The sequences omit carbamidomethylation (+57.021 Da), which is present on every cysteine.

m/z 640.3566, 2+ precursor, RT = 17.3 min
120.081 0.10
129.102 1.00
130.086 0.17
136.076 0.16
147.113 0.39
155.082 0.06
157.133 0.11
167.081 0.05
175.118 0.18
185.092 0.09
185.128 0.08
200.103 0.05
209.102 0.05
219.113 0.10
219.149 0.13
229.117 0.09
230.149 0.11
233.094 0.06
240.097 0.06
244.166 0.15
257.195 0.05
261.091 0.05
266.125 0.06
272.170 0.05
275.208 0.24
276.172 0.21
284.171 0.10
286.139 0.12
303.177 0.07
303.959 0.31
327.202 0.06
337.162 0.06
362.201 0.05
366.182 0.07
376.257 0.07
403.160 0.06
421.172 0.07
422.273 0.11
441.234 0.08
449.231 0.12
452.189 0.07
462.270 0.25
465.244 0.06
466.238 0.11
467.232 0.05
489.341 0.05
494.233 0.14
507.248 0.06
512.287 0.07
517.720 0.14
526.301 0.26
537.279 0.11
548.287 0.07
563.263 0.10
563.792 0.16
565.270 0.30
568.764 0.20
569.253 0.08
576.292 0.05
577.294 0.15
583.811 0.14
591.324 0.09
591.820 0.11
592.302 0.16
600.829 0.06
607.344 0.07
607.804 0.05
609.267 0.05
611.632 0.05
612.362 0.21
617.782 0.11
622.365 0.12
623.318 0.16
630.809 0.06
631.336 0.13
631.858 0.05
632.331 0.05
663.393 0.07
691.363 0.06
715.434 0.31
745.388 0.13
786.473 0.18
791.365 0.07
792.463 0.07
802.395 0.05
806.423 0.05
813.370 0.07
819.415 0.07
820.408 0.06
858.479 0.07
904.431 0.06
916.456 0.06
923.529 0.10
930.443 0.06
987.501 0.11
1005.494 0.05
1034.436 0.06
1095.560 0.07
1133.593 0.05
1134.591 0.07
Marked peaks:
147.113 → y1 +K
275.208 → y2 +K
376.257 → y3 +T
489.341 → y4 +L
715.434 → y6 +PE
786.473 → y7 +A
923.529 → y8 +H
462.270 → y8^2+
526.301 → y10^2+ +GA
583.811 → y11^2+ +D
229.117 → b2 +LD
286.139 → b3 +G
494.233 → b5 +AH
565.270 → b6 +A
791.365 → b8 +PE
1005.494 → b10 +LT
1133.593 → b11 +K
129.102 → y1-18
130.086 → y1-17
257.195 → y2-18
987.501 → b10-18
466.238 → a5
537.279 → a6
266.125 → int(GAH)
337.162 → int(GAHA)
441.234 → int(PELT)
Putative peptide: LDGAHAPELTKK
Match confidence: confident
Next best: none in contention
Elemental formula: C56H94N16O18
Precursor error: +4.3 ppm
Intensity explained: 40%
Bonds covered: 10 of 11
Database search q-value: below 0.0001
Source protein: Glutaredoxin-3 (GLRX3, O76003)
Taxon: Homo sapiens
Neutral mass: 1278.699 Da
Order not fixed by the main ion series: P7-E8

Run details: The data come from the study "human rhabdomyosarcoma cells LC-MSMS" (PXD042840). Origin (species): Homo sapiens. Recorded for this sample: run type: blank. The enzyme used for digestion was trypsin. Spectra were recorded on Q Exactive HF using HCD fragmentation.